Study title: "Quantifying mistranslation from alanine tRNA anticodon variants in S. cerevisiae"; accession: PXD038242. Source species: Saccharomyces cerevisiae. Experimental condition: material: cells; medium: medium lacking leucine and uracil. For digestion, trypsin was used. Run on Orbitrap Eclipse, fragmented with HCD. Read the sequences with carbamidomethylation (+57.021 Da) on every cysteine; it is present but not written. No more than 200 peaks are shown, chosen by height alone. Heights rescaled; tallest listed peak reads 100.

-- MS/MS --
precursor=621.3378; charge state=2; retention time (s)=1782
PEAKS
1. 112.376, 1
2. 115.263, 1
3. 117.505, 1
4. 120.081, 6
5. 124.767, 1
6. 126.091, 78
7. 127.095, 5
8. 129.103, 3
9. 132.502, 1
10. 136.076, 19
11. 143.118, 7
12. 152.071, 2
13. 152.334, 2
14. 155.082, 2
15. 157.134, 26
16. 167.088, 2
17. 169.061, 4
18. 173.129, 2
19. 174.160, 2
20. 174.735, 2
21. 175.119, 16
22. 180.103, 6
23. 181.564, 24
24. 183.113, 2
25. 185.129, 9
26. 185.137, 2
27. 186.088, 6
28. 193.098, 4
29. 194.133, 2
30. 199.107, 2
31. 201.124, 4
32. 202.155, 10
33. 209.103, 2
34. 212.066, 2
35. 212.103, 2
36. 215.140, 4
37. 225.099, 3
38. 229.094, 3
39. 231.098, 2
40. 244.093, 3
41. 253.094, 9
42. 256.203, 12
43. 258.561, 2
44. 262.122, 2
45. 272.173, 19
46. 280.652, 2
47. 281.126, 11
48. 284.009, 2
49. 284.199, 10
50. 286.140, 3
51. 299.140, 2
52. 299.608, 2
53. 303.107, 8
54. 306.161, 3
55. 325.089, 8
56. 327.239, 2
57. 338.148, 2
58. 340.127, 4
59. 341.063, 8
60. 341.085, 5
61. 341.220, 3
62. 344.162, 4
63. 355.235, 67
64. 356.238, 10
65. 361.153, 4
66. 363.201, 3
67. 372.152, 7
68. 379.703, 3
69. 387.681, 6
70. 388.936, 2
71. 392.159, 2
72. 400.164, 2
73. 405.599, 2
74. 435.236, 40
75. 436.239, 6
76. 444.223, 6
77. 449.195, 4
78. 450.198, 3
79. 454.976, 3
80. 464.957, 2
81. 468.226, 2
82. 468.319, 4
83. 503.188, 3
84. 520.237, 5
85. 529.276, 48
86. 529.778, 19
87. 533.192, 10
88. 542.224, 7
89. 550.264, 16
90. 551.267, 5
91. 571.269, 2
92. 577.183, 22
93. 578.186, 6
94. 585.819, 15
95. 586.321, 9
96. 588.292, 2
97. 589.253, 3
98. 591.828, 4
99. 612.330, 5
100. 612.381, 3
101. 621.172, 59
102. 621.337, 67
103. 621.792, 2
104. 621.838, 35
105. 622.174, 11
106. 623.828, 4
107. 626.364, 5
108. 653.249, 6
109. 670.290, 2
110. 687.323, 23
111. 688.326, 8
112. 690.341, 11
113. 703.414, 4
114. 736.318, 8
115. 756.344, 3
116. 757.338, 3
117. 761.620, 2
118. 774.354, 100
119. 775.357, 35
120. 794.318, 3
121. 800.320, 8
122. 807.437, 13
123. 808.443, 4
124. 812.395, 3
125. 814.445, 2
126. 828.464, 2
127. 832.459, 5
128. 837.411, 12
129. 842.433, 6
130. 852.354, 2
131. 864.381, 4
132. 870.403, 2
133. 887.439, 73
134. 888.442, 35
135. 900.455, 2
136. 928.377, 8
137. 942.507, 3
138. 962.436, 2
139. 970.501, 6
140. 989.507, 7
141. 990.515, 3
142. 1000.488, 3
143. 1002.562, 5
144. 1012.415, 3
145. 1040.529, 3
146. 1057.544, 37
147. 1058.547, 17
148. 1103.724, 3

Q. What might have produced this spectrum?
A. ALK[+42.0106]ISHDYPR
Assignment confidence: 99%

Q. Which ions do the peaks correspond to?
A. 774.354 -> y(6), 126.091 -> imm(K(ac)-NH3), 887.439 -> y(7), 621.337 -> precursor++, 355.235 -> b(3), 529.276 -> y(8)++, 435.236 -> y(3), 1057.544 -> y(8), 888.442 -> y(7) isotope, 621.838 -> precursor++ isotope, 775.357 -> y(6) isotope, 157.134 -> a(2), 687.323 -> y(5), 529.778 -> y(8)++ isotope, 136.076 -> imm(Y), 272.173 -> y(2), 1058.547 -> y(8) isotope, 175.119 -> y(1), 550.264 -> y(4), 585.819 -> y(9)++, 807.437 -> b(7), 256.203 -> internal-LK[+42.0106]-CO, 356.238 -> b(3) isotope, 284.199 -> internal-LK[+42.0106], 253.094 -> internal-HD, 586.321 -> y(9)++ isotope, 185.129 -> b(2), 688.326 -> y(5) isotope, 143.118 -> imm(K(ac)), 387.681 -> y(6)++, 970.501 -> b(8), 436.239 -> y(3) isotope, 444.223 -> y(7)++, 127.095 -> imm(K(ac)-NH3) isotope, 551.267 -> y(4) isotope, 612.330 -> precursor-H2O++, 201.124 -> internal-IS, 808.443 -> b(7) isotope, 468.319 -> b(4), 340.127 -> internal-SHD, 344.162 -> y(5)++, 756.344 -> y(6)-H2O, 503.188 -> internal-SHDY, 225.099 -> internal-SH, 942.507 -> a(8), 670.290 -> y(5)-NH3, 327.239 -> a(3), 173.129 -> internal-IS-CO, 183.113 -> internal-IS-H2O